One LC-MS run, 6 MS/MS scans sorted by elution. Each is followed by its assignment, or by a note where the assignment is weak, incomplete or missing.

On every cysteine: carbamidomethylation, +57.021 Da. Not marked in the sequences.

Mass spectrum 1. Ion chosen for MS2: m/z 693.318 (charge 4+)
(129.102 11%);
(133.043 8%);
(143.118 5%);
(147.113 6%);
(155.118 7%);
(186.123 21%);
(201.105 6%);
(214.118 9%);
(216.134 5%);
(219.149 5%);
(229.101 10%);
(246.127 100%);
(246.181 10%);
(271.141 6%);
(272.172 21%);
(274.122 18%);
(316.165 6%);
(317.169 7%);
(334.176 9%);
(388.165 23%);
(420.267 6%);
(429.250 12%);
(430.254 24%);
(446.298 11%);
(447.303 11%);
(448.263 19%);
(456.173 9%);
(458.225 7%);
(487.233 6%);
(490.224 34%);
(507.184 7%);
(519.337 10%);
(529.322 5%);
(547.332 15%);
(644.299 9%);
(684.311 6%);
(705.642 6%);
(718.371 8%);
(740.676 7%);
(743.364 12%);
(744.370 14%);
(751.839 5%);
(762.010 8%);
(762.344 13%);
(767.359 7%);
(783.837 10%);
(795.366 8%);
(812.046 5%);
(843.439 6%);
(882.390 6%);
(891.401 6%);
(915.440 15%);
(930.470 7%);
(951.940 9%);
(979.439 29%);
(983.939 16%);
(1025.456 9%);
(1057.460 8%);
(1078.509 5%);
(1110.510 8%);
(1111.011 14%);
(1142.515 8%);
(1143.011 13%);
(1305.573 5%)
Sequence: CINVGLMGQSKPVEM(diox)DPDM(ox)SEKEK
Est. probability: 0.25
Also possible: CINVGLM(diox)GQSKPVEMDPDM(ox)SEKEK (0.15)
Positional isomers that this scan does not fully resolve.
Measured neutral mass: 2769.243 Da
What each peak is (top candidate): 129.10 y1-H2O, 133.04 a1, 147.11 y1, 246.13 a2, 271.14 internal NVG, 274.12 b2, 388.17 b3, 458.23 y8-CH4SO++, 487.23 b4, 490.22 y8++, 762.01 y20+++, 762.34 y20+++ iso1, 767.36 y6, 882.39 y7, 915.44 y8-CH4SO, 979.44 y8, 1025.46 y18-CH4SO++, 1057.46 y18++, 1110.51 y20-CH4SO++, 1111.01 y20-CH4SO++ iso1, 1142.52 y20++, 1143.01 y20++ iso1

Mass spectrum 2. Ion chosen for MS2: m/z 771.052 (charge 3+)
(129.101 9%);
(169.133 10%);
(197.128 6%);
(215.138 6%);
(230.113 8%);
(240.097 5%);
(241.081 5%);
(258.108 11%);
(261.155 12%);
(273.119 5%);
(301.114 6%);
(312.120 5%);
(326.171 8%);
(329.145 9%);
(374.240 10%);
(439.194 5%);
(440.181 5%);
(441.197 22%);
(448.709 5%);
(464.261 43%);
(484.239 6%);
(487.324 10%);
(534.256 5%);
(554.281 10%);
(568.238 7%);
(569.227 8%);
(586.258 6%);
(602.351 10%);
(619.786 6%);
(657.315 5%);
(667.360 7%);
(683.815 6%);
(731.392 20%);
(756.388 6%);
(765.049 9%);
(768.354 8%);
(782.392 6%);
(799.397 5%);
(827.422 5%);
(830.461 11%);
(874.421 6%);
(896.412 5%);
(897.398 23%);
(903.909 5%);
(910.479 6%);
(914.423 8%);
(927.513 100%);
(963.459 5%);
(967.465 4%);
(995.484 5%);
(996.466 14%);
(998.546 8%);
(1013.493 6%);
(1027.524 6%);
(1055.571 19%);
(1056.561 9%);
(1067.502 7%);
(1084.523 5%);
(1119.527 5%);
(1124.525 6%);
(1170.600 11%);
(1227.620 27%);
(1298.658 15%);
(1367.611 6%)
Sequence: QEAQEKAEVAGN(deam)GAPVEDILNK
Est. probability: 0.98
PTMs: deamidation on N12 | Theoretical neutral mass: 2310.1339 Da | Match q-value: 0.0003 | Protein match: NAD(P)-binding domain-containing protein (KIW84_075688, A0A9D4ZZT6) | Measured neutral mass: 2310.134 Da
What each peak is: 129.10 y1-H2O, 169.13 internal PV-CO, 197.13 internal PV, 230.11 a2, 240.10 b2-H2O, 241.08 b2-NH3, 258.11 b2, 261.16 y2, 301.11 internal AGN(deam)G, 312.12 b3-NH3, 326.17 internal PVE, 329.15 b3, 374.24 y3, 439.19 b4-H2O, 440.18 b4-NH3, 441.20 internal PVED, 448.71 b8-H2O++, 464.26 y8++, 487.32 y4, 534.26 b10-NH3++, 554.28 internal PVEDI, 568.24 b5-H2O, 602.35 y5, 619.79 b12-H2O++, 683.82 b14-H2O++, 731.39 y6, 765.05 p-H2O+++, 768.35 b7-NH3, 830.46 y7, 896.41 b8-H2O, 897.40 b8-NH3, 903.91 b18-H2O++, 910.48 y8-NH3, 914.42 b8, 927.51 y8, 995.48 b9-H2O, 996.47 b9-NH3, 998.55 y9, 1013.49 b9, 1027.52 y20++, 1055.57 y10, 1067.50 b10-NH3, 1084.52 b10, 1124.53 b11-NH3, 1170.60 y11, 1227.62 y12, 1298.66 y13, 1367.61 b14-NH3

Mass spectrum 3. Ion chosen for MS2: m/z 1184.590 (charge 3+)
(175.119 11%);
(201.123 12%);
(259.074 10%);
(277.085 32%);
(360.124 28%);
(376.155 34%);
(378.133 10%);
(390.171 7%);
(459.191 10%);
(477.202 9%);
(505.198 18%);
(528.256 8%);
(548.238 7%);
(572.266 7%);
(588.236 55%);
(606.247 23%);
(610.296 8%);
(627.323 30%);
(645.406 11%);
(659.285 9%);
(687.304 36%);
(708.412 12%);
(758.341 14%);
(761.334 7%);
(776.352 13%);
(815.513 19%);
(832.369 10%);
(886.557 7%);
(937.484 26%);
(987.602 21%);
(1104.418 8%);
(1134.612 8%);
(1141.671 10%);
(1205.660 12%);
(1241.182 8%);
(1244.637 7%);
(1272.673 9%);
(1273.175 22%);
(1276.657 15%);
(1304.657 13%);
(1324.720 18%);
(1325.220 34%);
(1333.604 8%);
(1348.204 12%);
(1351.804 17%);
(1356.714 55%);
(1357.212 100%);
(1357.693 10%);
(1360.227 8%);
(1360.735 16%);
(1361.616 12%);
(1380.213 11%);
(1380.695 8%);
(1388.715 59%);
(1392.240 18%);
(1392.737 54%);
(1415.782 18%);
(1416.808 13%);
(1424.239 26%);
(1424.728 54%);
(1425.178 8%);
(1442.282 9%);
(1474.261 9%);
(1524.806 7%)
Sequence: DIM(ox)ETVAPAGPMYQAGTLSGNPLAM(diox)TAGIQTLKR
Est. probability: 0.25
Also possible: DIM(ox)ETVAPAGPM(diox)YQAGTLSGNPLAMTAGIQTLKR (0.10)
Positional isomers that this scan does not fully resolve.
Measured neutral mass: 3550.748 Da
What each peak is (top candidate): 175.12 y1, 201.12 a2, 360.12 internal M(ox)ET-H2O, 376.16 b3, 378.13 internal M(ox)ET, 390.17 internal IM(ox)E, 477.20 a4, 505.20 b4, 588.24 b5-H2O, 606.25 b5, 645.41 y5, 687.30 b6-H2O, 758.34 b7-H2O, 776.35 b7, 815.51 y7, 886.56 y8, 987.60 y9, 1380.21 y27-NH3++, 1388.72 y27++, 1424.24 y28++

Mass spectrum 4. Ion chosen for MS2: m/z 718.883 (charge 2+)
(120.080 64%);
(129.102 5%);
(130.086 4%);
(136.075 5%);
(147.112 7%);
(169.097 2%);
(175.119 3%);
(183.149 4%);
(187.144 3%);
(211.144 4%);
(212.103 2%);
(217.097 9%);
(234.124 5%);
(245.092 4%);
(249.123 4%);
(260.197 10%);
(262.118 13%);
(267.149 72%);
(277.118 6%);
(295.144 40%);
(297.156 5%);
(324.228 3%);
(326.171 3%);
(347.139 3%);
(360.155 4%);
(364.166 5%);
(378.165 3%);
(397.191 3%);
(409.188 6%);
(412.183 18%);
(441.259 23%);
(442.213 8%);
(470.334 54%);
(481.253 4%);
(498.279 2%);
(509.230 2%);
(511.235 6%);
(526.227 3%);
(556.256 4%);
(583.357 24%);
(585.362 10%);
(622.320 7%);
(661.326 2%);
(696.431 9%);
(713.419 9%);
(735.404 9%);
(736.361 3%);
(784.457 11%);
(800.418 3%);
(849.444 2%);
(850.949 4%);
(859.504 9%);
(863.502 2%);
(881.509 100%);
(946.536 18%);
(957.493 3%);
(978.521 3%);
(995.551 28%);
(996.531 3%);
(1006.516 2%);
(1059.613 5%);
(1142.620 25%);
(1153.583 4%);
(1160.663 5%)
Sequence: FFFNPAQDPIIK
Est. probability: 0.99
PTMs: none | Theoretical neutral mass: 1435.7500 Da | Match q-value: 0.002 | Protein match: Uncharacterized protein (KIW84_061472, A0A9D4W2K5) | Measured neutral mass: 1435.751 Da | Termini: one end was not made by the enzyme
What each peak is: 120.08 Imm-F, 129.10 y1-H2O, 130.09 y1-NH3, 147.11 y1, 169.10 internal PA, 183.15 internal PI-CO, 211.14 internal PI, 212.10 internal NP, 234.12 internal FN-CO, 260.20 y2, 262.12 internal FN, 267.15 a2, 295.14 b2, 297.16 internal PAQ, 324.23 internal PII, 326.17 internal DPI, 409.19 internal FFN, 412.18 internal PAQD, 441.26 y8++, 442.21 b3, 470.33 y4, 498.28 y9++, 556.26 b4, 585.36 y5, 622.32 internal PAQDPI, 713.42 y6, 784.46 y7, 863.50 y8-H2O, 881.51 y8, 978.52 y9-NH3, 995.55 y9, 1142.62 y10

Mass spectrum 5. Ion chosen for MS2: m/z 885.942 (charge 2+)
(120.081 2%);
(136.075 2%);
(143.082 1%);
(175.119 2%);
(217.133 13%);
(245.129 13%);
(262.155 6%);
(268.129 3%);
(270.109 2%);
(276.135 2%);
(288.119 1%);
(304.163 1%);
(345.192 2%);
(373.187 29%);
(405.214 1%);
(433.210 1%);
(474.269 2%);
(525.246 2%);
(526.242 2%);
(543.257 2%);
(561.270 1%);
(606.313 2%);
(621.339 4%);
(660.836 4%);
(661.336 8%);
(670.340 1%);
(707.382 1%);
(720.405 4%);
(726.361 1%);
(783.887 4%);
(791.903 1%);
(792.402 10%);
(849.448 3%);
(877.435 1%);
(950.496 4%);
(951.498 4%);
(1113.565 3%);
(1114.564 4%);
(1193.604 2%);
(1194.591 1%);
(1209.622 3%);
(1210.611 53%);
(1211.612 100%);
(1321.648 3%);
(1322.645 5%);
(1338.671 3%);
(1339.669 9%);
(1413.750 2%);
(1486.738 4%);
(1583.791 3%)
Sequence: STPFQPYTEVFGLQ(deam)R
Est. probability: 0.99
PTMs: deamidation on Q14 | Theoretical neutral mass: 1769.8625 Da | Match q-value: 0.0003 | Measured neutral mass: 1769.869 Da
What each peak is: 120.08 Imm-F, 136.08 Imm-Y, 175.12 y1, 268.13 b3-H2O, 304.16 y2, 373.19 internal PFQ, 405.21 a4, 433.21 b4, 474.27 y4, 543.26 b5-H2O, 561.27 b5, 621.34 y5, 660.84 y11-H2O++, 661.34 y11-NH3++, 720.41 y6, 791.90 y13++, 849.45 y7, 877.44 p-NH3++, 950.50 y8, 951.50 y8 iso1, 1113.57 y9, 1210.61 y10, 1321.65 y11-NH3, 1338.67 y11

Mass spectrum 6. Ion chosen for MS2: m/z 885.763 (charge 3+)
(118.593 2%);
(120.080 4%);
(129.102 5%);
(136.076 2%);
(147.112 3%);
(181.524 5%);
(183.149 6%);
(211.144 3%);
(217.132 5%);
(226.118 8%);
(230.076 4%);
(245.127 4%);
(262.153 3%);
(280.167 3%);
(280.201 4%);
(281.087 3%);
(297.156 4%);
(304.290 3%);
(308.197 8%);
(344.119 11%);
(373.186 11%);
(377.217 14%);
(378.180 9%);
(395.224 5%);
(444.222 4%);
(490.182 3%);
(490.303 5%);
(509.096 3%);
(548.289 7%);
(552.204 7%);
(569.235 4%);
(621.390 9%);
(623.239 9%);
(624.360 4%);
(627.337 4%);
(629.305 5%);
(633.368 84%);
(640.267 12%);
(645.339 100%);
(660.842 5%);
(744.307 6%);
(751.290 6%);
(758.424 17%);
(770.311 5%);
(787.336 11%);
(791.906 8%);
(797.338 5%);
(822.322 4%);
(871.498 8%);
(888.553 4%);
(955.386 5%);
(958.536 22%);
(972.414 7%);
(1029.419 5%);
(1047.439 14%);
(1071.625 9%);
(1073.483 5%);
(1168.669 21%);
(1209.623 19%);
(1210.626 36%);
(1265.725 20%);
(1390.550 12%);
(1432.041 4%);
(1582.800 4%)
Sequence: N(deam)GGNPQAFNATDSDPPLSLLPGLCAK
Est. probability: 0.80
Also possible: NGGN(deam)PQAFNATDSDPPLSLLPGLCAK (0.05)
Positional isomers that this scan does not fully resolve.
Protein match: Protein TRIGALACTOSYLDIACYLGLYCEROL 4, chloroplastic (KIW84_046252, A0A9D5AVA2) | Measured neutral mass: 2654.267 Da
What each peak is (top candidate): 120.08 Imm-F, 129.10 y1-H2O, 147.11 y1, 183.15 internal PL-CO, 211.14 internal PL, 226.12 internal PQ, 230.08 b3, 297.16 internal PQA, 308.20 internal PPL, 344.12 b4, 378.18 y3, 444.22 internal PQAF, 548.29 y5, 552.20 b6-NH3, 569.24 b6, 623.24 b7-NH3, 624.36 y12-H2O++, 629.31 internal PQAFNA, 633.37 y12++, 640.27 b7, 645.34 y6, 758.42 y7, 770.31 b8-NH3, 787.34 b8, 791.91 y15++, 871.50 y8, 955.39 b10-NH3, 958.54 y9, 972.41 b10, 1071.63 y10, 1168.67 y11, 1265.73 y12, 1390.55 b14, 1582.80 y15

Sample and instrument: Taxon: Lathyrus oleraceus. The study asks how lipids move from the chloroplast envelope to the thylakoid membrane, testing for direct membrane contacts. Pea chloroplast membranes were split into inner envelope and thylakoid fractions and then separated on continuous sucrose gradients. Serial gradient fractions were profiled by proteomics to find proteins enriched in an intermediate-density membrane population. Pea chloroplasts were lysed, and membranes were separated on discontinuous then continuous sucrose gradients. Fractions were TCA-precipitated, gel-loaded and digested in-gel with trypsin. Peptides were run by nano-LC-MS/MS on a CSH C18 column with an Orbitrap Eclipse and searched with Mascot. Experimental condition: material: chloroplast membrane fraction; extract: sucrose gradient membrane fraction, in-gel tryptic digest. The digestion used trypsin. Spectrometer: Orbitrap Eclipse.